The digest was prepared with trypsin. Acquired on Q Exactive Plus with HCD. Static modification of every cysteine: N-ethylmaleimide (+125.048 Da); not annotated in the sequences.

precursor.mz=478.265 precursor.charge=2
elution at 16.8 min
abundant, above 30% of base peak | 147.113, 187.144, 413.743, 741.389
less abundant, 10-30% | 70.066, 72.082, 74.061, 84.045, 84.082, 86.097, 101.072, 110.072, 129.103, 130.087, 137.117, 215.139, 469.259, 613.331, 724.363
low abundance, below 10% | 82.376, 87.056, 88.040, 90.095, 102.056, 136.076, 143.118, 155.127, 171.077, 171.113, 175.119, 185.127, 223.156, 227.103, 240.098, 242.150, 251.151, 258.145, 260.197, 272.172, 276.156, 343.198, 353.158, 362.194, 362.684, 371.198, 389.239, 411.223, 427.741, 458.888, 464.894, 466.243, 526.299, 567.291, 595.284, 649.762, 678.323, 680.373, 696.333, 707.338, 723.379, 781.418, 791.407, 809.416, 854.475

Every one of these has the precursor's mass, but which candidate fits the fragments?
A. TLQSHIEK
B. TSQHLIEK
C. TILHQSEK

Answer: A (TLQSHIEK). Counting the matched b and y ions gives 14 for A, 8 for B and 9 for C.

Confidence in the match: 0.99
Annotation:
a1: 74.061
E-18 immonium: 84.045
K-17 immonium: 84.082
L/I immonium: 86.097
Q immonium: 101.072
E immonium: 102.056
H immonium: 110.072
y1-18: 129.103
y1-17: 130.087
y1: 147.113
a2: 187.144
b2: 215.139
HI-28 internal: 223.156
LQ internal: 242.150
HI internal: 251.151
y2-18: 258.145
y2: 276.156
b3: 343.198
QSH internal: 353.158
y6-18^2: 362.194
y6-17^2: 362.684
y6^2: 371.198
y3: 389.239
y7^2: 427.741
LQSH internal: 466.243
prec-18^2: 469.259
y4: 526.299
b5: 567.291
y5: 613.331
b6: 680.373
y6-18: 723.379
y6-17: 724.363
y6: 741.389
a7: 781.418
b7-18: 791.407
b7: 809.416
y7: 854.475